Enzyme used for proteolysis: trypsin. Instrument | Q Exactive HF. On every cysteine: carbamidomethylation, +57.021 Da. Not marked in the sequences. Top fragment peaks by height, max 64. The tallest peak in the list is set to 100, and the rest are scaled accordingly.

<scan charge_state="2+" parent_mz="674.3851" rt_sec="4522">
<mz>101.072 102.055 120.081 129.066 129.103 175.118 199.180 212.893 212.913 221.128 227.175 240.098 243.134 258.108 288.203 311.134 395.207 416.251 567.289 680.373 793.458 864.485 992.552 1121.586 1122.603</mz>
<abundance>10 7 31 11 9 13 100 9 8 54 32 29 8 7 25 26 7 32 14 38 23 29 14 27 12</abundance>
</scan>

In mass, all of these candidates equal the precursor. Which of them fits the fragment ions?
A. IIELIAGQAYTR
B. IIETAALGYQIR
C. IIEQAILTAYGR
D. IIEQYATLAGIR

The answer is C. Matched fragment ions of the b and y series: 4 for A, 5 for B, 9 for C and 6 for D.

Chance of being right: 99%
Annotation:
ion	m/z
Imm-Q	101.072
Imm-E	102.055
y1	175.118
a2	199.180
b2	227.175
int(EQ-H2O)	240.098
int(IE)	243.134
int(EQ)	258.108
y3	395.207
y5	567.289
y6	680.373
y7	793.458
y8	864.485
y9	992.552
y10	1121.586